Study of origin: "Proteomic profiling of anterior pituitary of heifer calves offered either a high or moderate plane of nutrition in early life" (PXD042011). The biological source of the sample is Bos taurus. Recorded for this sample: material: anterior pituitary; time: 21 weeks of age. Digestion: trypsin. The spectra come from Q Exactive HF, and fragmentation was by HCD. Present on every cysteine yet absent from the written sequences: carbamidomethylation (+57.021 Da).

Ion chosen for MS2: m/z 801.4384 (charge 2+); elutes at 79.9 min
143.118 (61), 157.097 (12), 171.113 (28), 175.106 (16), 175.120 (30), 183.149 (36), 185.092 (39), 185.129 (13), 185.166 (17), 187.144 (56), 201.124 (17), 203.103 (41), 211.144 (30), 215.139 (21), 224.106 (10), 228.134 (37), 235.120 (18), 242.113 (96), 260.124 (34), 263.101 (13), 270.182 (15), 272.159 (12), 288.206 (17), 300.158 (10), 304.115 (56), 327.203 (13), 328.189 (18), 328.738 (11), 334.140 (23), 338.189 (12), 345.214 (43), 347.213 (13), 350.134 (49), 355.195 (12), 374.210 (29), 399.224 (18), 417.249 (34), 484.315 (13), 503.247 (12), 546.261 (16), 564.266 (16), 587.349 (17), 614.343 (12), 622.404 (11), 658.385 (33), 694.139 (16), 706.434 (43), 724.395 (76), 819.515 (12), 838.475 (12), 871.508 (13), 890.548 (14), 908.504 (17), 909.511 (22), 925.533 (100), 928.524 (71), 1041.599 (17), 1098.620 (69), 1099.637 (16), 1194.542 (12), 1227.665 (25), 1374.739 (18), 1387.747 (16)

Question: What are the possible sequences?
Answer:
- GAVFEGLGNVAAVELR	very strong

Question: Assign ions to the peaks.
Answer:
y9: 928.524
y11: 1098.620
b3: 228.134
y3: 417.249
y6: 658.385
y1: 175.120
y12: 1227.665
internal FEG: 334.140
y13: 1374.739
y10: 1041.599
y2: 288.206
y5: 587.349
y8: 871.508
y12^2+: 614.343
internal EGL: 300.158

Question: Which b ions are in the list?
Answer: b3.

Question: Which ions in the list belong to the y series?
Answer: y1, y2, y3, y5, y6, y8, y9, y10, y11, y12 and y13.

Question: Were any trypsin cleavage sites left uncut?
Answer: There are none.